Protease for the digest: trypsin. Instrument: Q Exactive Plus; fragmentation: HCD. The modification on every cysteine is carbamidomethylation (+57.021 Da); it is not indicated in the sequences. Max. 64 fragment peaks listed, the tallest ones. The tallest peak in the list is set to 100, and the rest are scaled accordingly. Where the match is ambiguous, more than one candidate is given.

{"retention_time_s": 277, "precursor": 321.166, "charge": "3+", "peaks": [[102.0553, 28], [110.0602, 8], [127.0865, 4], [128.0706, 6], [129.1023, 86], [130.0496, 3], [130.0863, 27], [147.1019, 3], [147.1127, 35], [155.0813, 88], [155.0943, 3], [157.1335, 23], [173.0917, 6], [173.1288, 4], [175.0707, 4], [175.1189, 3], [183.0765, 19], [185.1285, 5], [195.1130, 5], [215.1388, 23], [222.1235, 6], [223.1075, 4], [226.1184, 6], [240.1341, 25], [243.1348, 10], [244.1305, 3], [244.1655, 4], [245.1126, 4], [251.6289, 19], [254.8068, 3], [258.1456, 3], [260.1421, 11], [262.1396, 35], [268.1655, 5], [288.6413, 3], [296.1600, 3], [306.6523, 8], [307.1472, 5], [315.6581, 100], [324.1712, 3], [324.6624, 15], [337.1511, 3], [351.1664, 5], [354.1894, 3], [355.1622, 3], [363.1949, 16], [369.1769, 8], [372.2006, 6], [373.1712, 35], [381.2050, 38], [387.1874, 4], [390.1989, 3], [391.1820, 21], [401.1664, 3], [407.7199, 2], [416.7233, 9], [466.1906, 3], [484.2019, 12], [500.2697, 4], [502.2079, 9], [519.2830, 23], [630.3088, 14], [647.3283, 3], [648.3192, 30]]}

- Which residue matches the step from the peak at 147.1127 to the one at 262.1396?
  That is a gap of 115.0269, so it matches aspartate (D) (residue mass 115.0269).

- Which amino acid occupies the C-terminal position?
  Lysine, symbol K.

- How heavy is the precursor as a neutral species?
  960.476 Da, i.e. (m/z − 1.00728) × 3.

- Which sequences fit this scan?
  EALEKEDK, almost certain

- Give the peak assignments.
  147.1127 (y1); 262.1396 (y2); 391.1820 (y3); 260.1421 (y4++); 648.3192 (y5); 324.6624 (y5++); 381.2050 (y6++); 416.7233 (y7++); 129.1023 (y1-H2O); 130.0863 (y1-NH3); 244.1305 (y2-H2O); 245.1126 (y2-NH3); 373.1712 (y3-H2O); 251.6289 (y4-NH3++); 630.3088 (y5-H2O); 315.6581 (y5-H2O++); 372.2006 (y6-H2O++); 407.7199 (y7-H2O++); 183.0765 (b2-H2O); 296.1600 (b3-H2O); 102.0553 (a1); 173.0917 (a2); 157.1335 (int(AL-CO)); 185.1285 (int(AL)); 215.1388 (int(LE-CO)); 240.1341 (int(EK-H2O)); 243.1348 (int(LE)); 258.1456 (int(EK)); 369.1769 (int(EKE-H2O)); 387.1874 (int(EKE)); 500.2697 (int(LEKE))